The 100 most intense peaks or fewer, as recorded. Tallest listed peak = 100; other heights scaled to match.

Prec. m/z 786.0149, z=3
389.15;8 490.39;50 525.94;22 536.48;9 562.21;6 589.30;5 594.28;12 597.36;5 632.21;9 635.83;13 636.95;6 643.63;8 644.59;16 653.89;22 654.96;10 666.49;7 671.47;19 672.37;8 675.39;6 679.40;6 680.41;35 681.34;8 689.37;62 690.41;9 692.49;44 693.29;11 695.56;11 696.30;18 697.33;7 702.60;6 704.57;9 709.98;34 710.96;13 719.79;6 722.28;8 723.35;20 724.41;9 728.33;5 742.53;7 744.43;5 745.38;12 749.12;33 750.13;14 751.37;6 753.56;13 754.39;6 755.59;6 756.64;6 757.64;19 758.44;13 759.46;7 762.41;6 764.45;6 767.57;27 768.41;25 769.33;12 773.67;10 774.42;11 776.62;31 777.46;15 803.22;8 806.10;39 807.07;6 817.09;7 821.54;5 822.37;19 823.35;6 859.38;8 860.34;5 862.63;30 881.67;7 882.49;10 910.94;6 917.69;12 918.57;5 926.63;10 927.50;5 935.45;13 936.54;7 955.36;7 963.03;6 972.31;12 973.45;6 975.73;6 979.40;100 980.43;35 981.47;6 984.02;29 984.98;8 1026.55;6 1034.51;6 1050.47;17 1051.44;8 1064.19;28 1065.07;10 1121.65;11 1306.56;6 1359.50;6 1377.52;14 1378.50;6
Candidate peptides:
  ENFC(+57.02)RNPDGSEAPWC(+57.02)FTLR | 0.99
Modifications: carbamidomethylation on C4 and carbamidomethylation on C15
Chemical formula: C101H146N30O32S2
Calculated mass: 2355.0161 Da
Precursor mass error: +2.9 ppm
Bond coverage: 8 of 18
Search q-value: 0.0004
Order not fixed by the main ion series: E1-P7, D8-S10, T17-R19
Labelled peaks:
389.15 y3
696.30 y5
882.49 y6
979.40 y7
490.39 y7 2+
1050.47 y8
525.94 y8 2+
719.79 y12 2+
589.30 b10 2+
653.89 b11 2+
1377.52 b12
689.37 b12 2+
910.94 b15 2+
803.22 b6-H2O
1359.50 b12-H2O
680.41 b12-H2O 2+
697.33 y5 isotope
980.43 y7 isotope
1051.44 y8 isotope
1378.50 b12 isotope

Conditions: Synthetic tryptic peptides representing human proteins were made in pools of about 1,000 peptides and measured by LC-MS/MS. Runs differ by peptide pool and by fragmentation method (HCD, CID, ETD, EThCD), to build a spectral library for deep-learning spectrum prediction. The sample: run type: standard; material: synthetic tryptic peptide pool. Fragmentation by CID; spectra measured on Orbitrap Fusion ETD. Fragment tolerance: 0.5 m/z. Origin: chemical peptide synthesis.